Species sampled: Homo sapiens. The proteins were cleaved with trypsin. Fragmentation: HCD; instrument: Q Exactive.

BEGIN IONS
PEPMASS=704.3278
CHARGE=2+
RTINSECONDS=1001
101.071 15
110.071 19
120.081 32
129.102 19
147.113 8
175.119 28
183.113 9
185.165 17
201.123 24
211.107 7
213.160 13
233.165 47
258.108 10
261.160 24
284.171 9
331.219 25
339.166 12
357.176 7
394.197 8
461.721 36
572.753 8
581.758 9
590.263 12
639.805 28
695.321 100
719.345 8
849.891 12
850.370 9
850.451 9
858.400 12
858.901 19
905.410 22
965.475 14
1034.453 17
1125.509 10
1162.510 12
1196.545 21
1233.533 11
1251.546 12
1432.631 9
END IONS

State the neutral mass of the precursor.
It comes to 1406.641 Da, via (m/z − 1.00728) × 2.

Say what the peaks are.
ion	m/z
precursor-H2O(2+)	695.321
y7(2+)	461.721
immonium F	120.081
y10(2+)	639.805
y1	175.119
y2	331.219
a2	201.123
y7-NH3	905.410
y8-NH3	1034.453
immonium Q	101.071
b3-H2O	339.166
y9-NH3	1162.510
b10	1233.533
int. QQ[+0.9840]	258.108
y9-NH3(2+)	581.758
y5-NH3	719.345
b3	357.176
b2-H2O	211.107

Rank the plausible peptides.
EVQQ[+0.9840]GEEFERR
Match confidence: confident
Other contenders: none

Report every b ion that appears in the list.
b3 and b10.